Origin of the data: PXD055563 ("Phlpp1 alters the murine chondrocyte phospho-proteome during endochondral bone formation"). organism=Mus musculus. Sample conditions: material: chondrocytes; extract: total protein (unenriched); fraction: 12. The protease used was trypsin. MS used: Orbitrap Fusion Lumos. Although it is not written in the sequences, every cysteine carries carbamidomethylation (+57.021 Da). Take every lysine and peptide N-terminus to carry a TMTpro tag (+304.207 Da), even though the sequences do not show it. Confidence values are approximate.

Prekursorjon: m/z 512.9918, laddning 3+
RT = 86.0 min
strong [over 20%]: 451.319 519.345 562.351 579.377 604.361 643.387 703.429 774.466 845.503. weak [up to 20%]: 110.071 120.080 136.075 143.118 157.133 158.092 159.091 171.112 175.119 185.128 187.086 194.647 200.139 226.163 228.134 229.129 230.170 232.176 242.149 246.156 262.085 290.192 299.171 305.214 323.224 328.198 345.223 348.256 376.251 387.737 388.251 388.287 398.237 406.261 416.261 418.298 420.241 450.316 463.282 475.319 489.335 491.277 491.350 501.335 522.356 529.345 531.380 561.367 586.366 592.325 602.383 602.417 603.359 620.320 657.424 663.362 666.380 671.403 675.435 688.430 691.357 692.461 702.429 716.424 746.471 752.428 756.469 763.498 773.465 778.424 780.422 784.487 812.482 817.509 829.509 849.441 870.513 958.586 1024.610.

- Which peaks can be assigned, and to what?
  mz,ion
143.118,internal VA-CO
157.133,internal AL-CO
171.112,internal VA
185.128,internal AL
226.163,y1^2+
242.149,internal LQ
290.192,y2^2+
305.214,whole tag
348.256,a1
376.251,b1
451.319,y1
489.335,b2
561.367,y2-H2O
562.351,y2-NH3
579.377,y2
604.361,b3
675.435,y3-NH3
692.461,y3
703.429,b4
746.471,y4-NH3
763.498,y4
774.466,b5
817.509,y5-NH3
845.503,b6
958.586,b7

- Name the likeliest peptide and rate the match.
  ALDVAALQK
Certainty: very high, 99%
Alternatives: none close